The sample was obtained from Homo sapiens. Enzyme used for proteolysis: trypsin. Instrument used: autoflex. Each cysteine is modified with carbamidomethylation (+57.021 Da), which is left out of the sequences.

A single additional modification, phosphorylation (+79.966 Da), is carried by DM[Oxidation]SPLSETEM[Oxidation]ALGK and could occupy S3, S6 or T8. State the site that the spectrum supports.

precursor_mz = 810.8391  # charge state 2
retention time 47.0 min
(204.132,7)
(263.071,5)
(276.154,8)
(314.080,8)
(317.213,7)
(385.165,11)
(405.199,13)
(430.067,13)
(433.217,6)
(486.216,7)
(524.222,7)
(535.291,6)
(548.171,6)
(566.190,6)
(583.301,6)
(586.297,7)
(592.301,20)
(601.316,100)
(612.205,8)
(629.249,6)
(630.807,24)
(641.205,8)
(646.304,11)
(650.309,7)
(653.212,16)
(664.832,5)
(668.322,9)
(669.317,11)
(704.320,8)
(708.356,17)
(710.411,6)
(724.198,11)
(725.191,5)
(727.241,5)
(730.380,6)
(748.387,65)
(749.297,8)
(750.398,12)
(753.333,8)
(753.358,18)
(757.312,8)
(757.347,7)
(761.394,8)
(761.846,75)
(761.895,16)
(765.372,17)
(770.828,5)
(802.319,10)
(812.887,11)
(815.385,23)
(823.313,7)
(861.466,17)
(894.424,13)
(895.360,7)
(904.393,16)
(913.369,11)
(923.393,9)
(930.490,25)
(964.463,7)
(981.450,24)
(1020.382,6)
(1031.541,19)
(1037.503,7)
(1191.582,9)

The peptide is DM[Oxidation]S[Phospho]PLSETEM[Oxidation]ALGK; the site is S3. The signal assigned to b3 at 430.067, y9 at 981.450 and y11 at 1191.582 is compatible with S3 and not with S6. Judged by y7 at 765.372, y8 at 894.424 and y9 at 981.450, the fit is to S3 and not to T8.

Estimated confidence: highly likely
Assigned peaks:
- y2 +GK, 204.132
- y3 +L, 317.213
- y5 +M[Oxidation]A, 535.291
- y7 +TE, 765.372
- y8 +E, 894.424
- y9 +S, 981.450
- y11 +PL, 1191.582
- b2 +DM[Oxidation], 263.071
- b3 +S[Phospho], 430.067
- b6 +PLS, 727.241
- y12-98(2+), 630.807
- y13-98(2+), 704.320
- b6-98, 629.249
- precursor-98(2+), 761.846
- precursor-17(2+), 802.319